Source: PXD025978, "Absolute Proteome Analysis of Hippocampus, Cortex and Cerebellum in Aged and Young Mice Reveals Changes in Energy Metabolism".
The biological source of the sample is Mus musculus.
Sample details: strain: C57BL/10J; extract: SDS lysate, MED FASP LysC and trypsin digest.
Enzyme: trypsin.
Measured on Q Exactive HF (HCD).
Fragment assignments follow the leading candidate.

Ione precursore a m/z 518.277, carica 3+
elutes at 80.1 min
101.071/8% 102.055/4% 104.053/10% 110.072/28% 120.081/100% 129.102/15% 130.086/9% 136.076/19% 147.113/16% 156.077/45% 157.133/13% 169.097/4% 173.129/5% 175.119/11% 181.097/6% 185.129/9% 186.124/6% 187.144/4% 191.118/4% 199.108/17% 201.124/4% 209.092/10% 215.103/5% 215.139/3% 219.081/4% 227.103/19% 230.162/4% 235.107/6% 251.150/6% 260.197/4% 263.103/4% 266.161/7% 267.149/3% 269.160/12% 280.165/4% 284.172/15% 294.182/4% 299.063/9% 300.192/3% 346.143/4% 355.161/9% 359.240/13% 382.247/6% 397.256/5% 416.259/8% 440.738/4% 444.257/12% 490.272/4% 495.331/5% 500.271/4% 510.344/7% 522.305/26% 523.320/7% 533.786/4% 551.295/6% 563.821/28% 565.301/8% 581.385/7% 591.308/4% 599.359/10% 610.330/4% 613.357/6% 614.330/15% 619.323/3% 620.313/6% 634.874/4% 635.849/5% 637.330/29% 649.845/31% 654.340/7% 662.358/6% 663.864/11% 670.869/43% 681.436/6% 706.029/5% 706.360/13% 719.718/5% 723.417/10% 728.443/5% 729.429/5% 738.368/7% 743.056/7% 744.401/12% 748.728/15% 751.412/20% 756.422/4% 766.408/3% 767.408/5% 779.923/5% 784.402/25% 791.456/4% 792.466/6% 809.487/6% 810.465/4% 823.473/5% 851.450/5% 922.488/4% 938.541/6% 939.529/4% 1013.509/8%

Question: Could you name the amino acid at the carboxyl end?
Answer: Arginine (R).

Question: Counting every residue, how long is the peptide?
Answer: Its length is 13 residues.

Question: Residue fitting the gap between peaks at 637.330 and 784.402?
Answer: The residue mass of phenylalanine (F) is 147.068, which matches the gap of 147.072.

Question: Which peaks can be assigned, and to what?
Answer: 175.119 [y1], 359.240 [y3], 522.305 [y4], 637.330 [y5], 784.402 [y6], 614.330 [y10++], 663.864 [y11++], 227.103 [b2], 619.323 [y5-H2O], 440.738 [y7-NH3++], 209.092 [b2-H2O], 551.295 [b5-H2O], 751.412 [b7-H2O], 1013.509 [b9-H2O], 102.055 [a1], 199.108 [a2], 120.081 [imm(F)], 136.076 [imm(Y)]

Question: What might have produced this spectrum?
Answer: EPVSRSIFDYALR
Confidence in the match: 99%
Not ruled out: n/a
Further peaks fit a co-eluting peptide: RVTSIADRLNVDFALIHK (4+, m/z 517.80): 147.113 [y1], 284.172 [y2], 397.256 [y3], 444.257 [b4], 510.344 [y4], 728.443 [y6]